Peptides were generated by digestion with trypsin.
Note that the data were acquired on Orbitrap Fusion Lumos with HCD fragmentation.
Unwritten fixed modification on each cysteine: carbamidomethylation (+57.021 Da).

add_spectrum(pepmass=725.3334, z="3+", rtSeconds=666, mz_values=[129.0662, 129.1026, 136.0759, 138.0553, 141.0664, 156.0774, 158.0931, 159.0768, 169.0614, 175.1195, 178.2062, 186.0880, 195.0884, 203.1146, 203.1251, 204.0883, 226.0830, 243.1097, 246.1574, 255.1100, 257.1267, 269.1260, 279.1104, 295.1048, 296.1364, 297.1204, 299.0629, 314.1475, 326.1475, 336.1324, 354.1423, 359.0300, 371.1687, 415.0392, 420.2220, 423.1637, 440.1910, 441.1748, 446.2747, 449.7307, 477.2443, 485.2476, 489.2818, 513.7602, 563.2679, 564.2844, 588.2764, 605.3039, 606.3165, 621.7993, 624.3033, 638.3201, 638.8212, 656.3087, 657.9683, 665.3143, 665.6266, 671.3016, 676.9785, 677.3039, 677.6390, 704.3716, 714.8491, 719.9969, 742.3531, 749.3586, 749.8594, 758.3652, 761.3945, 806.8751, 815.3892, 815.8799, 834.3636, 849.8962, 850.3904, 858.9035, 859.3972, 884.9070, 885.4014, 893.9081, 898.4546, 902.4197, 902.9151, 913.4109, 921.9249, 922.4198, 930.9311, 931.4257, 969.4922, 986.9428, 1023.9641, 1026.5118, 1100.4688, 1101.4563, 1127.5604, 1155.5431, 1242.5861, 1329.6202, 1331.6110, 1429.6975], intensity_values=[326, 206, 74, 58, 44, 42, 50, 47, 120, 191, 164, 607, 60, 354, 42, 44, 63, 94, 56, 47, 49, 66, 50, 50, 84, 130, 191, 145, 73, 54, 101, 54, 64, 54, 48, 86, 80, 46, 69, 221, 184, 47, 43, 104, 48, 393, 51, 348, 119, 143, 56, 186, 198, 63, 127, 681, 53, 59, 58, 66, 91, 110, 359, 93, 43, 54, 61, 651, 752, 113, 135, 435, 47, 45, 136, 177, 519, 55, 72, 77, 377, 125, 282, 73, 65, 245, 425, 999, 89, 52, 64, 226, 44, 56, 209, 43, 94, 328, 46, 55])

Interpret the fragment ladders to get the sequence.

Charge 3+ and m/z 725.3334 put the neutral mass of the precursor at 2172.978 Da.

With water plus a proton (19.018) as the starting point, the y ladder from the C-terminus reads:
y1 175.1195: +156.1017 = R
y2 246.1574: +71.0379 = A
y4 420.2220: +174.0646 = a mass that would fit S + S
y5 477.2443: +57.0223 = G
y6 605.3039: +128.0596 = Q
y7 704.3716: +99.0677 = V
y8 761.3945: +57.0229 = G
y9 898.4546: +137.0601 = H
y10 969.4922: +71.0376 = A
y11 1026.5118: +57.0196 = G
y12 1127.5604: +101.0486 = T
y13 1242.5861: +115.0257 = D
y14 1329.6202: +87.0341 = S
The last y ion falls 844.37 short of MH+, which corresponds to a stretch of undetermined residues

The b ladder begins at 1.007 (a proton) and is read from the N-terminus:
b? 129.0662: +128.0589 = a gap, perhaps Q, or A + G
b? 186.0880: +57.0218 = G
b? 314.1475: +128.0595 = Q
b? 371.1687: +57.0212 = G

Between the cleavages of b 371.1687 and y 1329.6202, by the precursor mass: 474.20 = a stretch of undetermined residues

From these steps alone: (128.0589 Da)GQG(474.20 Da)SDTGAHGVQG(174.0646 Da)AR.

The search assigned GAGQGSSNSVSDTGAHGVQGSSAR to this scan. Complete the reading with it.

128.0589 = GA (calculated 128.059)
474.20 = SSNSV (calculated 474.207)
174.0646 = SS (calculated 174.064)
Its calculated mass is 2172.974 Da, and the precursor gives 2172.978.

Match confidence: very strong
Assignments: 761.3945: y8, 665.3143: y14^2, 758.3652: y16^2, 186.0880: b3, 930.9311: y20^2, 564.2844: y12^2, 898.4546: y9, 714.8491: y15^2, 605.3039: y6, 1329.6202: y14, 129.0662: b2, 922.4198: y20-NH3^2, 1026.5118: y11, 449.7307: y9^2, 1127.5604: y12, 175.1195: y1, 477.2443: y5, 858.9035: y18^2, 314.1475: b4, 621.7993: y13^2, 850.3904: y18-NH3^2, 815.3892: y17^2, 297.1204: b4-NH3, 902.4197: y19^2, 806.8751: y17-NH3^2, 704.3716: y7, 513.7602: y11^2, 354.1423: b5-NH3, 1242.5861: y13, 243.1097: int. GQG, 969.4922: y10, 296.1364: b4-H2O, 440.1910: b6-H2O, 893.9081: y19-NH3^2, 921.9249: y20-H2O^2, 371.1687: b5, 656.3087: y14-H2O^2, 749.8594: y16-H2O^2+i, 195.0884: int. HG, 246.1574: y2, 749.3586: y16-H2O^2, 588.2764: y6-NH3, 158.0931: a3, 257.1267: int. AGQ, 420.2220: y4, 485.2476: y10^2, 159.0768: int. TG, 441.1748: b6-NH3, 849.8962: y18-H2O^2, 141.0664: int. TG-H2O